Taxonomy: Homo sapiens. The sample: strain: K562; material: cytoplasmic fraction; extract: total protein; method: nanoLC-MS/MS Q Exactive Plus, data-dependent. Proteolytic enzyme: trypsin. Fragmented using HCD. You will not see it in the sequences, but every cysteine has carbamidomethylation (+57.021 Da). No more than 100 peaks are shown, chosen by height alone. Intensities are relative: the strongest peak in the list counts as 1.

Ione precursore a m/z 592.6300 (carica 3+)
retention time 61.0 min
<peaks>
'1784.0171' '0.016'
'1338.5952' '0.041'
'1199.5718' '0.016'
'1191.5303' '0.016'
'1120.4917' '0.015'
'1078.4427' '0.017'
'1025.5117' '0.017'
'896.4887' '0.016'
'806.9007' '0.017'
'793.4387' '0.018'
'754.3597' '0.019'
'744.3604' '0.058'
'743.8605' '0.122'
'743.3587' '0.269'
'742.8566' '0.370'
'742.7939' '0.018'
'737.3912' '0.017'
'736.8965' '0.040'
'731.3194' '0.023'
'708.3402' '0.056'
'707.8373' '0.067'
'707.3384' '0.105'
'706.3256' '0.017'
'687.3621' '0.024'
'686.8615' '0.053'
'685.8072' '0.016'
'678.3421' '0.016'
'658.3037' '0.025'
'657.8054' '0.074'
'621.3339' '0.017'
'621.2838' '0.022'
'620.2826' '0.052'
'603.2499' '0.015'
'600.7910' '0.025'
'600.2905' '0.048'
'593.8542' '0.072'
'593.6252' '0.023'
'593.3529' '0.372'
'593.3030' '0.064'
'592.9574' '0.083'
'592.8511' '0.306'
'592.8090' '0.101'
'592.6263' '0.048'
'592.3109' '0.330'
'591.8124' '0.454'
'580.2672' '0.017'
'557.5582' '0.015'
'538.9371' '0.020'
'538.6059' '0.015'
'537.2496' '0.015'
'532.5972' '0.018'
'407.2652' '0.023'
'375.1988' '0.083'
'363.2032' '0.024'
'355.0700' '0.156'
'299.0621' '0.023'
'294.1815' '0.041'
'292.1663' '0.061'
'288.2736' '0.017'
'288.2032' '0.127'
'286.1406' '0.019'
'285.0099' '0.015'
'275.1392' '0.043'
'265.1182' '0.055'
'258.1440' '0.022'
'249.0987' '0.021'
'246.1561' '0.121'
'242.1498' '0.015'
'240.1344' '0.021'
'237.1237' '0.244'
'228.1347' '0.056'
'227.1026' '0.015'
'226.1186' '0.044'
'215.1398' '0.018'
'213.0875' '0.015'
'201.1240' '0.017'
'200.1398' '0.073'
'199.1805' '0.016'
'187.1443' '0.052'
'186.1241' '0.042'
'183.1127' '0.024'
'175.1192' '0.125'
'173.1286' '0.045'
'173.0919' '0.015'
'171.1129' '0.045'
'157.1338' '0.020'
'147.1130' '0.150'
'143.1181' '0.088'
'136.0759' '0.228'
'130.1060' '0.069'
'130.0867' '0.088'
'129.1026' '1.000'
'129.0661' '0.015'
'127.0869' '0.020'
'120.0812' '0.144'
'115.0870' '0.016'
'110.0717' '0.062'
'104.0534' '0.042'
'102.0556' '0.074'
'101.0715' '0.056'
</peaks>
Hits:
1) YKAVDSSSMREDLFK (90%)
PTMs: none
Elemental formula: C77H122N20O26S
Calculated mass: 1774.8560 Da
Precursor mass error: +6.9 ppm
Matched intensity: 45%
Peak assignments:
y1 147.11
y2 294.18
y3 407.27
y8 1025.51
y10 1199.57
y10 2+ 600.29
y11 2+ 657.81
y12 2+ 707.34
y13 2+ 742.86
y14 2+ 806.90
b2 292.17
b3 363.20
y1-H2O 129.10
y1-NH3 130.09
b2-NH3 275.14
precursor 3+ 592.63
int AVD 286.14
immonium E 102.06
immonium M 104.05
immonium F 120.08
immonium Y 136.08
y1-H2O 13C 130.11
precursor 3+ 13C 592.96
y10 2+ 13C 600.79
y11 2+ 13C 658.30
y12 2+ 13C 707.84
y12 2+ 13C2 708.34
y13 2+ 13C 743.36
y13 2+ 13C2 743.86
y13 2+ 13C3 744.36